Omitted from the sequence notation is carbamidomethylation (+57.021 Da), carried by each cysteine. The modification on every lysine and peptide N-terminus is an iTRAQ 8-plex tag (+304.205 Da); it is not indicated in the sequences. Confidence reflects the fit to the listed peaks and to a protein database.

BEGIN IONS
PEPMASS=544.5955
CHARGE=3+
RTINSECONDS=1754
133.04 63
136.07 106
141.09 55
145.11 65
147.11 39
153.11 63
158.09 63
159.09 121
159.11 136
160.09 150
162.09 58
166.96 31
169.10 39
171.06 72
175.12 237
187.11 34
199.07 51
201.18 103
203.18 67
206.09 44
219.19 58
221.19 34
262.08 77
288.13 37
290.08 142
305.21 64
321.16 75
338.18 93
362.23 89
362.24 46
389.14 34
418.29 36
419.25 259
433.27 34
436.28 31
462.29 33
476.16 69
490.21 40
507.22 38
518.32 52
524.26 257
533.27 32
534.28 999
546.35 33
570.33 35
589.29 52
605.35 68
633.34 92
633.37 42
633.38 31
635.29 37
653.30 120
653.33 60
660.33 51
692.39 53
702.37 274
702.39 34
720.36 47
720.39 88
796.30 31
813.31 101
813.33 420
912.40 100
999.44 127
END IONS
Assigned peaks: 175.12 y(1) +R | 338.18 y(2) +Y | 524.26 y(3) +W | 653.30 y(4) +E | 813.33 y(5) +C | 912.40 y(6) +V | 999.44 y(7) +S | 362.24 b(1) +G | 419.25 b(2) +G | 534.28 b(3) +D | 633.34 b(4) +V | 720.39 b(5) +S | 158.09 y(1)-NH3 | 321.16 y(2)-NH3 | 635.29 y(4)-H2O | 796.30 y(5)-NH3 | 702.37 b(5)-H2O | 692.39 a(5) | 169.10 internal VS-H2O | 187.11 internal VS | 262.08 internal CE-CO | 290.08 internal CE | 476.16 internal CEW | 133.04 Imm-C(cam) | 136.07 Imm-Y | 159.09 Imm-W | 305.21 cleaved tag
Candidates:
#1 GGDVSVCEWYR | high, 99%
Modifications: only the fixed ones | Precursor error: -4.3 ppm | Cleavages seen: 10 of 10 | Taxon: Mus musculus | Observed mass: 1630.765 Da

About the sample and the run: Organism(s): Mus musculus. Sample conditions: material: cultured fibroblast cells; time: 24 h treatment; medium: DMEM with 10% fetal bovine serum; mixed in run: normal NIH-3T3 and Ras-transformed NIH-3T3 cells treated with vehicle (DMSO), geldanamycin, PU-H71 or pochoxime A. Enzymatic digestion was performed using trypsin. The mass spectrometer used for acquisition was TripleTOF 5600.